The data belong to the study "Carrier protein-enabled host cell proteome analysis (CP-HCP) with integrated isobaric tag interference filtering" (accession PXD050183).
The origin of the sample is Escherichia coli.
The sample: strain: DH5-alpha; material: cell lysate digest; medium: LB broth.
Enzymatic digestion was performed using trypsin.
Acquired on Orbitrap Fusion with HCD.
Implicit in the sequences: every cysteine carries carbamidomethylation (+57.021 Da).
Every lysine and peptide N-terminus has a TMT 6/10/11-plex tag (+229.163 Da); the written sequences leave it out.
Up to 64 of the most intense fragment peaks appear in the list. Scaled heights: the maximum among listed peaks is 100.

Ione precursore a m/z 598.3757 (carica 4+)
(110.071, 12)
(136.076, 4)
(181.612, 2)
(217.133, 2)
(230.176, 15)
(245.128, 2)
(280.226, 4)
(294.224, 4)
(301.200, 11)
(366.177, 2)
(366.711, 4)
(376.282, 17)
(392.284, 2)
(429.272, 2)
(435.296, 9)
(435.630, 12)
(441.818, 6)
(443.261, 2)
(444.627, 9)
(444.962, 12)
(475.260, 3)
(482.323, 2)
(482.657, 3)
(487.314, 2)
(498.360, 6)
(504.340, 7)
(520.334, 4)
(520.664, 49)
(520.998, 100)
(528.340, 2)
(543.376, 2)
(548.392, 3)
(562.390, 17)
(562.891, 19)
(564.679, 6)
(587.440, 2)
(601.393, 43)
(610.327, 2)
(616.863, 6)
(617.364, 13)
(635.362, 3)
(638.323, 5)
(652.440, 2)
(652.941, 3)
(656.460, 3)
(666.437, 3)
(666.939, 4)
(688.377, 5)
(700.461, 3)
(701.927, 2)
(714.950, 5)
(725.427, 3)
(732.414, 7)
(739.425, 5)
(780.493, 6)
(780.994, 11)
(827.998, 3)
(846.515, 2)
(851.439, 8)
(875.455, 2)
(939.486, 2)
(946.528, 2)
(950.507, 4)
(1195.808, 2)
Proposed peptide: KPVVLQAHLDMVPQK - firm
Mods: only the fixed ones
Elemental formula: C101[13C]12H191N24[15N]3O26S
Precursor error: +10.4 ppm
Bond coverage: 12 of 14
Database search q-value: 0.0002
Precursor neutral mass: 2389.474 Da
Peak identities:
(110.071, 12) [immonium H]
(136.076, 4) [unknown]
(181.612, 2) [unknown]
(217.133, 2) [unknown]
(230.176, 15) [unknown]
(245.128, 2) [unknown]
(280.226, 4) [unknown]
(294.224, 4) [b1++]
(301.200, 11) [y3++]
(366.177, 2) [unknown]
(366.711, 4) [unknown]
(376.282, 17) [y1]
(392.284, 2) [b3++]
(429.272, 2) [unknown]
(435.296, 9) [unknown]
(435.630, 12) [unknown]
(441.818, 6) [b4++]
(443.261, 2) [unknown]
(444.627, 9) [b8+++]
(444.962, 12) [b8+++ iso1]
(475.260, 3) [unknown]
(482.323, 2) [b9+++]
(482.657, 3) [unknown]
(487.314, 2) [y2-NH3]
(498.360, 6) [b5++]
(504.340, 7) [y2]
(520.334, 4) [unknown]
(520.664, 49) [b10+++]
(520.998, 100) [unknown]
(528.340, 2) [unknown]
(543.376, 2) [unknown]
(548.392, 3) [unknown]
(562.390, 17) [b6++]
(562.891, 19) [b6++ iso1]
(564.679, 6) [unknown]
(587.440, 2) [b1]
(601.393, 43) [y3]
(610.327, 2) [unknown]
(616.863, 6) [unknown]
(617.364, 13) [unknown]
(635.362, 3) [unknown]
(638.323, 5) [unknown]
(652.440, 2) [unknown]
(652.941, 3) [unknown]
(656.460, 3) [unknown]
(666.437, 3) [b8++]
(666.939, 4) [b8++ iso1]
(688.377, 5) [unknown]
(700.461, 3) [y4]
(701.927, 2) [unknown]
(714.950, 5) [unknown]
(725.427, 3) [unknown]
(732.414, 7) [unknown]
(739.425, 5) [unknown]
(780.493, 6) [b10++]
(780.994, 11) [unknown]
(827.998, 3) [unknown]
(846.515, 2) [unknown]
(851.439, 8) [unknown]
(875.455, 2) [unknown]
(939.486, 2) [unknown]
(946.528, 2) [y6]
(950.507, 4) [unknown]
(1195.808, 2) [unknown]